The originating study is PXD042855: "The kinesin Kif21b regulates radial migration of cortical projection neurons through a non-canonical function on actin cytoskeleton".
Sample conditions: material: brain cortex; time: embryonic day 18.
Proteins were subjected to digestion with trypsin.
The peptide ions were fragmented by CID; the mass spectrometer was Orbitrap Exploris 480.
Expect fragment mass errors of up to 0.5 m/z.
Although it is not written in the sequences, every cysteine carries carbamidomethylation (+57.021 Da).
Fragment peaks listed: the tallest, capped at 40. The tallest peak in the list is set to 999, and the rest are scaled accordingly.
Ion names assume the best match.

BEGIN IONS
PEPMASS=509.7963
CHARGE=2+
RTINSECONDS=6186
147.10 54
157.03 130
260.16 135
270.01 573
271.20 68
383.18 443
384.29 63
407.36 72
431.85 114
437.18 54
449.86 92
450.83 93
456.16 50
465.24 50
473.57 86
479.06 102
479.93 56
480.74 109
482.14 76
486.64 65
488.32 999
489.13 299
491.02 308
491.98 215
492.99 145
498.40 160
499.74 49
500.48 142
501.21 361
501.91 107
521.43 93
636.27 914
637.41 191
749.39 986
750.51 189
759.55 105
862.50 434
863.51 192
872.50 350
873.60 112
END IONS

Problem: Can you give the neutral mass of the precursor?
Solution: By the relation M = (m/z − 1.00728) × 2, M is 1017.578 Da.

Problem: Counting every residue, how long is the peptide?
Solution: The peptide is 8 residues long.

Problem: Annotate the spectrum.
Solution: [(147.10, "y1+"), (157.03, "b1+"), (260.16, "y2+"), (270.01, "b2+"), (383.18, "b3+"), (384.29, "b3+ M+1"), (407.36, "y3+"), (431.85, "y7++"), (498.40, "b4+"), (501.21, "p-H2O++"), (521.43, "y4+"), (636.27, "y5+"), (637.41, "y5+ M+1"), (749.39, "y6+"), (750.51, "y6+ M+1"), (862.50, "y7+"), (863.51, "y7+ M+1"), (872.50, "b7+"), (873.60, "b7+ M+1")]

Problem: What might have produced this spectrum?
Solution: [Carbamyl]-LLLDNFLK, probability 90%

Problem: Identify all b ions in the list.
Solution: b1, b2, b3, b4 and b7.

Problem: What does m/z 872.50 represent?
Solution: m/z 872.50 is assigned as b7+, that is, the first 7 residues (LLLDNFL), charge 1+.

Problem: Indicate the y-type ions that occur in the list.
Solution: y1, y2, y3, y4, y5, y6 and y7.

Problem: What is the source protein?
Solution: Kinesin-like protein KIF21B (Kif21b, Q9QXL1), residues 1033 to 1040.